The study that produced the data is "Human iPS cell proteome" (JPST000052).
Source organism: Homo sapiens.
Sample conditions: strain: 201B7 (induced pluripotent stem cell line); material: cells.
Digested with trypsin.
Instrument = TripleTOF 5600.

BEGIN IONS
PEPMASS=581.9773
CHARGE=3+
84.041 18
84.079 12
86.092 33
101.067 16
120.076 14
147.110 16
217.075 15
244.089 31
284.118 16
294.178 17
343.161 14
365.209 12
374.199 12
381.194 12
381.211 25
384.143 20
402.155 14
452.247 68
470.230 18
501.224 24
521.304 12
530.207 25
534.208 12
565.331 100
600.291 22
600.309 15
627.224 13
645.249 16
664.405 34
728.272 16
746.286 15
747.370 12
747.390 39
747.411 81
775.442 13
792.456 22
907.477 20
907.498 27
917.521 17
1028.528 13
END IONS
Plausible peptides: {"DQSAVVVQGLPEGVAFK": "firm"}
Precursor mass error: -5.9 ppm; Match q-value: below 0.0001; Protein's organism: Homo sapiens; Measured neutral mass: 1742.910 Da
Peak assignments: 147.11 (y_1 +K), 294.18 (y_2 +F), 365.21 (y_3 +A), 521.30 (y_5 +GV), 747.41 (y_7 +PE), 374.20 (y_7²⁺), 244.09 (b_2 +DQ), 402.16 (b_4 +SA), 501.22 (b_5 +V), 600.29 (b_6 +V), 1028.53 (y_10-NH3), 384.14 (b_4-H2O), 284.12 (int. PEG), 84.08 (imm K-NH3), 86.09 (imm L/I)